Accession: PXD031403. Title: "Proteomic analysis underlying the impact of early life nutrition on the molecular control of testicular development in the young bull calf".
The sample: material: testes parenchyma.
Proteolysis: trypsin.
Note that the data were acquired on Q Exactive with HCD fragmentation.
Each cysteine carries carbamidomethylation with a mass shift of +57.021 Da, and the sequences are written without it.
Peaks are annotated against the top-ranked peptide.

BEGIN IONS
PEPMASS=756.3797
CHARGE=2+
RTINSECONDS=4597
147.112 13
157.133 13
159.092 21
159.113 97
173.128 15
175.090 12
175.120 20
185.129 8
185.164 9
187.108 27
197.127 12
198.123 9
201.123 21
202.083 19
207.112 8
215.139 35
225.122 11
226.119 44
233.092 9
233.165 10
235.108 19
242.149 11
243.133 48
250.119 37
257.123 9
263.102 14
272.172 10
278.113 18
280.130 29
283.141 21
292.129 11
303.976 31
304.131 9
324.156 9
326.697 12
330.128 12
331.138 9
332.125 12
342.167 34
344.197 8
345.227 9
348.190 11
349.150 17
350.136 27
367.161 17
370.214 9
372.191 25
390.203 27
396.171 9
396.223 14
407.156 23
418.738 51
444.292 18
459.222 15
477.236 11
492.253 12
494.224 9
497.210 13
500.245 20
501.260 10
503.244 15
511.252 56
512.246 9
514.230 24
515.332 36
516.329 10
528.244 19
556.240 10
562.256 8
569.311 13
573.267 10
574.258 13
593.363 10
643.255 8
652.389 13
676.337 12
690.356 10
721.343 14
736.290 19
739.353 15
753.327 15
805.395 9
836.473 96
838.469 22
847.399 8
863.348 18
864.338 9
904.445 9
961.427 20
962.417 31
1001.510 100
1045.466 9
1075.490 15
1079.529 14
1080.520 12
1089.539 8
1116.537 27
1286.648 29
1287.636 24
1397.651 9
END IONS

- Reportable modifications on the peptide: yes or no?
  None.

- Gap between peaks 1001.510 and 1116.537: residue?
  Observed difference: 115.027. Matching residue: aspartate (D). Residue mass: 115.027.

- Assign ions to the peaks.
  y(1)+: 175.120
y(5)+: 676.337
y(6)+: 805.395
y(7)+: 904.445
y(8)+: 1001.510
y(8)++: 501.260
y(9)+: 1116.537
y(11)+: 1286.648
b(2)+: 226.119
b(3)+: 283.141
b(4)+: 396.223
b(5)+: 511.252
y(8)-H2O++: 492.253
y(12)-NH3+: 1397.651
b(5)-NH3+: 494.224
b(7)-NH3+: 690.356
a(2)+: 198.123

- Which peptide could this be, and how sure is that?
  PQGLDPVEIMQER, probability 99%

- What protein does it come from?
  SWI/SNF related, matrix associated, actin dependent regulator of chromatin, subfamily a, member 2 (SMARCA2, A0A3Q1LRS4), residues 316 to 328.